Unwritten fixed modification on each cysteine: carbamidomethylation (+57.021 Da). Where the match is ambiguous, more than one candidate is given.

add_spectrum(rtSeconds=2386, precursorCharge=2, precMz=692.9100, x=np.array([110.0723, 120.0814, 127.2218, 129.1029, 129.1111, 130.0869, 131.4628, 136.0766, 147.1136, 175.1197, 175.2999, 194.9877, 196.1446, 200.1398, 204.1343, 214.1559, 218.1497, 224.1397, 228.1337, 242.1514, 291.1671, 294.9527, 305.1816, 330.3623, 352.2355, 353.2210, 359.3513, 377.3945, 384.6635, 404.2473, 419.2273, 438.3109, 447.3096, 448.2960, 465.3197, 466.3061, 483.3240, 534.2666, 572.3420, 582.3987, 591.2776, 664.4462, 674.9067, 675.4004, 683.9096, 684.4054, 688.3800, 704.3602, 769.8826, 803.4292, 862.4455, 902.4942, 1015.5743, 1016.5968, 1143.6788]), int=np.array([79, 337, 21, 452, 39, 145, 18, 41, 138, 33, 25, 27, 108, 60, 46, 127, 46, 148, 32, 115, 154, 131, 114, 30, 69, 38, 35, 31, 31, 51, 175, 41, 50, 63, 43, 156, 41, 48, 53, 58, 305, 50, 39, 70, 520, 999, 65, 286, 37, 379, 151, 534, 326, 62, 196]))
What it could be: {"QLKIVVLGDGASGK": "almost certain"}
Mods: none; Molecular formula: C61H109N17O19; Monoisotopic mass: 1383.8086 Da; Bond coverage: 10 of 13; Protein match: Ras-related protein Rab-28 (RAB28, P51157); Residues: 12-25; Protein's organism: Homo sapiens; Residues whose order the peaks leave open: Q1-L2, G8-D9, G10-A11
Matched peaks:
| m/z | ion |
|---|---|
| 684.41 | precursor-NH3++ |
| 902.49 | y10+ |
| 683.91 | precursor-H2O++ |
| 129.10 | y1-H2O+ |
| 803.43 | y9+ |
| 1015.57 | y11+ |
| 591.28 | y7+ |
| 704.36 | y8+ |
| 1143.68 | y12+ |
| 419.23 | y5+ |
| 466.31 | b4-NH3+ |
| 291.17 | y3+ |
| 224.14 | b2-H2O+ |
| 130.09 | y1-NH3+ |
| 147.11 | y1+ |
| 214.16 | a2+ |
| 242.15 | b2+ |
| 352.24 | b3-H2O+ |
| 582.40 | b5+ |
| 572.34 | y12++ |
| 664.45 | b6-NH3+ |
| 204.13 | y2+ |
| 465.32 | b4-H2O+ |
| 483.32 | b4+ |
| 353.22 | b3-NH3+ |

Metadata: The sample is from Homo sapiens. Proteolysis: trypsin. Method used for fragmentation: HCD.